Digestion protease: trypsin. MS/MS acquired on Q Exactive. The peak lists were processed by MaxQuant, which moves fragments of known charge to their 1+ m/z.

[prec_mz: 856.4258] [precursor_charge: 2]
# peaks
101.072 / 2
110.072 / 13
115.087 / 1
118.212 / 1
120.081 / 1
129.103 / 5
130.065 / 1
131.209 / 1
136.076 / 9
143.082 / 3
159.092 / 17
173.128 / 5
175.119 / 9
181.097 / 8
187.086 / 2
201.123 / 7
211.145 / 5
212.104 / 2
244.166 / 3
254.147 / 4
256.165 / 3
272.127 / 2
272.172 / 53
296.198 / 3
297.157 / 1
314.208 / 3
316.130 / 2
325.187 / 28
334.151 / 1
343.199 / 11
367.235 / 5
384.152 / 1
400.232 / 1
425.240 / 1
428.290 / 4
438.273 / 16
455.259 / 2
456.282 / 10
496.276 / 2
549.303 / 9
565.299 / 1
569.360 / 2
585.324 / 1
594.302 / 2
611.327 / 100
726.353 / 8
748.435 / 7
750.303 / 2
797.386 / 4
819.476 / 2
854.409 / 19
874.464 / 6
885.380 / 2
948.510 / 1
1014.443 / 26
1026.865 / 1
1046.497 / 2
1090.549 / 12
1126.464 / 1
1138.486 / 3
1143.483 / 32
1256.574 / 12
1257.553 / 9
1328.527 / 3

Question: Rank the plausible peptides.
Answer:
1. AAISLLEC[Carbamidomethyl]GADPNQPR | 99%

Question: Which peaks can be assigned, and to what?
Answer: y5 = 611.327, y2 = 272.172, y10 = 1143.483, b4-H2O = 325.187, y9 = 1014.443, y8 = 854.409, b5-H2O = 438.273, y11 = 1256.574, b4 = 343.199, b5 = 456.282, y1 = 175.119, y6 = 726.353, internal-IS = 201.123, internal-IS-CO = 173.128, a5 = 428.290, y7 = 797.386, b3 = 256.165, internal-ISL = 314.208, internal-ISL-H2O = 296.198, b2 = 143.082, y5-NH3 = 594.302, internal-PN = 212.104, b6 = 569.360, immonium Q = 101.072, a2 = 115.087, y10-NH3 = 1126.464, y3 = 400.232